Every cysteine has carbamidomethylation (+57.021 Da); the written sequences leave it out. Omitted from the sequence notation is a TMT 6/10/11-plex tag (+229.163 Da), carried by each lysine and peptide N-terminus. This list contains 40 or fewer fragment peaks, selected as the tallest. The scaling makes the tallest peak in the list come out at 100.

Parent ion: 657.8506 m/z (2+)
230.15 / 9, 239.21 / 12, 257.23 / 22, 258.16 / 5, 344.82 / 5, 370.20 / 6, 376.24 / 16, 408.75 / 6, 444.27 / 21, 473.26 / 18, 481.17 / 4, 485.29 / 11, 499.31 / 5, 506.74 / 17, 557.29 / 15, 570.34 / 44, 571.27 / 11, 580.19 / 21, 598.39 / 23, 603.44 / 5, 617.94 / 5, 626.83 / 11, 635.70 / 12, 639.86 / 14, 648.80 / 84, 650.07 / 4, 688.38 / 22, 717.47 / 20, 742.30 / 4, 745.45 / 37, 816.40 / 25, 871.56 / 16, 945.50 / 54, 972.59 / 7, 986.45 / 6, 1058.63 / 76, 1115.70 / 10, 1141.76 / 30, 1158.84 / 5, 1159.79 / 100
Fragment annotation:
239.21  y2-18
257.23  y2
370.20  y3
444.27  b2
481.17  y4-18
499.31  y4
557.29  b3
648.80  precursor-18(2+)
688.38  b4
816.40  b5
871.56  y7
945.50  b6
986.45  y8
1058.63  b7
1141.76  b8-18
1159.79  b8
Top hit: VDLMQELTH
Chance of being right: 0.99
Not ruled out: nothing close
Chemical formula: C54[13C]4H96N13[15N]O18S
Error: +1.1 ppm
Share of listed intensity explained: 61%
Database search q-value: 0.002
From protein: Ribosome production factor 1 (PAPYR_6219, A0ABQ8UI52)
Taxon: Paratrimastix pyriformis
Precursor neutral mass: 1313.687 Da
Residues the ladder does not order: none

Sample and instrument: The biological material was derived from Paratrimastix pyriformis. The peptides come from proteins digested with trypsin. MS2 spectra: CID, acquired on Orbitrap Fusion. Fragment m/z values are accurate only to about 0.5.